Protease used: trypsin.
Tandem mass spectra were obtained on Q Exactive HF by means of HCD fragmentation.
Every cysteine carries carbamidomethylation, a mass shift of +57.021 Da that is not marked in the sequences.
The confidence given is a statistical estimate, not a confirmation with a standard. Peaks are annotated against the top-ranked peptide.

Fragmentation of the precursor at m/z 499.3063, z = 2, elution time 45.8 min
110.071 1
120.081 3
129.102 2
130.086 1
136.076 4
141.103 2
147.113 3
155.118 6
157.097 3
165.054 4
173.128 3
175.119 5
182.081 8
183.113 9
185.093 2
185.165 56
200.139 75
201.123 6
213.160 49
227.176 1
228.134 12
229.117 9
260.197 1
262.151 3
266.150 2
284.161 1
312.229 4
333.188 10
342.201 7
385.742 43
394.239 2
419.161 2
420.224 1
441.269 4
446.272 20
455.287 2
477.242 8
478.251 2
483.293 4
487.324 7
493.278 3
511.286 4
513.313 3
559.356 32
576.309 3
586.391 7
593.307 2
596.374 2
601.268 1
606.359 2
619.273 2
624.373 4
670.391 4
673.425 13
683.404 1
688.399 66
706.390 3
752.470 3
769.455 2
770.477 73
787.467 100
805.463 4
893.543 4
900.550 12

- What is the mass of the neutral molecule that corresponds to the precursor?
  It is 996.598 Da, since (m/z − 1.00728) × 2 gives that value.

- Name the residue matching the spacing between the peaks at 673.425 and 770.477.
  Difference 97.052, in line with proline (P) (residue mass 97.053).

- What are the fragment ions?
  147.113 → y1 +K
260.197 → y2 +L
487.324 → y5 +GGL
586.391 → y6 +V
673.425 → y7 +S
770.477 → y8 +P
385.742 → y8²⁺
228.134 → b2 +NL
511.286 → b5 +PSV
129.102 → y1-H2O
130.086 → y1-NH3
752.470 → y8-H2O
493.278 → b5-H2O
200.139 → a2
483.293 → a5
266.150 → int PSV-H2O
284.161 → int PSV

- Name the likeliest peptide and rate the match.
  NLPSVGGLLK
ID confidence: 99%
Other contenders: none